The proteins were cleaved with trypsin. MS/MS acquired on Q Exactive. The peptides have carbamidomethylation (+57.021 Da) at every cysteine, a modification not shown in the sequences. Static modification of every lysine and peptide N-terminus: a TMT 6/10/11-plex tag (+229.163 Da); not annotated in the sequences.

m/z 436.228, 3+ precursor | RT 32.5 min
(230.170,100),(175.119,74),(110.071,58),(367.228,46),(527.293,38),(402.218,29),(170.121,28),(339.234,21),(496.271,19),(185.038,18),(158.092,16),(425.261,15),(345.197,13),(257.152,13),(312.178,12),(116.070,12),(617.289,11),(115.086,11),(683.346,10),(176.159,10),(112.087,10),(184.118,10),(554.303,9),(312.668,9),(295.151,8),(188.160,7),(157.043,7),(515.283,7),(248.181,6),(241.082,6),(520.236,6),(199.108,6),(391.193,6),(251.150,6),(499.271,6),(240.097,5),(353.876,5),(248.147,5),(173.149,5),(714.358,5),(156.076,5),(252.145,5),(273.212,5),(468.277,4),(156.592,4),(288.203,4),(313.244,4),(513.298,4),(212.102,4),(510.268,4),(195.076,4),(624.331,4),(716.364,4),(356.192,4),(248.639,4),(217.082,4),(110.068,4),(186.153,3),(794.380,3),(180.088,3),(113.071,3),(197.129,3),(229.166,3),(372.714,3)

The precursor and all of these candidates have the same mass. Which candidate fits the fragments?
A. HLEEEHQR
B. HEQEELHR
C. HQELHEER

B: HEQEELHR.

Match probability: 99%
Ion assignments: 230.170 whole tag, 175.119 y1, 110.071 imm(H), 367.228 b1, 339.234 a1, 496.271 b2, 158.092 y1-NH3, 425.261 y3, 312.178 y2, 683.346 y5, 112.087 imm(R-NH3), 184.118 b1(2+), 554.303 y4, 312.668 b3(2+), 295.151 y2-NH3, 251.150 int LH, 468.277 a2, 156.592 y2(2+), 624.331 b3, 248.639 b2(2+), 794.380 y6-NH3